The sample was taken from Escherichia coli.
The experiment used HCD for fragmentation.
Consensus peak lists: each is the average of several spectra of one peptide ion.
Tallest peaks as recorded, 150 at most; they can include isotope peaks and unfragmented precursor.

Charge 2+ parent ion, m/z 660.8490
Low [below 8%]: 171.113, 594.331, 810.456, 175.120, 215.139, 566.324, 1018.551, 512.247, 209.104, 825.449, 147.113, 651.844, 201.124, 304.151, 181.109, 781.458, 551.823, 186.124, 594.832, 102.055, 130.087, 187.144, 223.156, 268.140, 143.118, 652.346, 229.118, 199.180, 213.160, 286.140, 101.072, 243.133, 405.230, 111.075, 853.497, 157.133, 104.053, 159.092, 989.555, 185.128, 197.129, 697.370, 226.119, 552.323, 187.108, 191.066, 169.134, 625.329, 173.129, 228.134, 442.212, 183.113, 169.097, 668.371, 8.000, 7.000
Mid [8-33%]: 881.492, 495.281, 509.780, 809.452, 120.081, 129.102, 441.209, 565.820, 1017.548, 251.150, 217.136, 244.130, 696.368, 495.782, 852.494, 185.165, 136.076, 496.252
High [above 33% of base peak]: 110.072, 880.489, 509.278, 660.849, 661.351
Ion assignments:
191.066 y2
304.151 y3
441.209 y4
512.247 y5
625.329 y6
825.449 y8
268.140 b2
496.252 b4
696.368 b6
809.452 b7
405.230 b7^2
880.489 b8
1017.548 b9
509.278 b9^2
565.820 b10^2
594.331 b11^2
286.140 y3-H2O
668.371 a6
781.458 a7
852.494 a8
989.555 a9
651.844 parent-H2O^2
660.849 parent^2
143.118 internal LG-CO
157.133 internal LA-CO
171.113 internal LG
173.129 internal SL-CO
181.109 internal AH-CO
183.113 internal SL-H2O
185.128 internal LA
201.124 internal SL
209.104 internal AH
223.156 internal HL-CO
229.118 internal LD
251.150 internal HL
110.072 imm. H
111.075 imm. H iso1
442.212 y4 iso1
509.780 b9^2 iso1
566.324 b10^2 iso1
594.832 b11^2 iso1
652.346 parent-H2O^2 iso1
661.351 parent^2 iso1
697.370 b6 iso1
810.456 b7 iso1
853.497 a8 iso1
881.492 b8 iso1
1018.551 b9 iso1
Possible identities: {"Q(pyro)RLDSLLAHLGD": "confident, 99%"}
Mods: cyclisation to pyroglutamate on Q1
Intensity explained: 78%
Cleavages seen: 8 of 11
Source protein: UPF0502 protein YceH (yceH, P29217)
Location: 204-215
Organism: Escherichia coli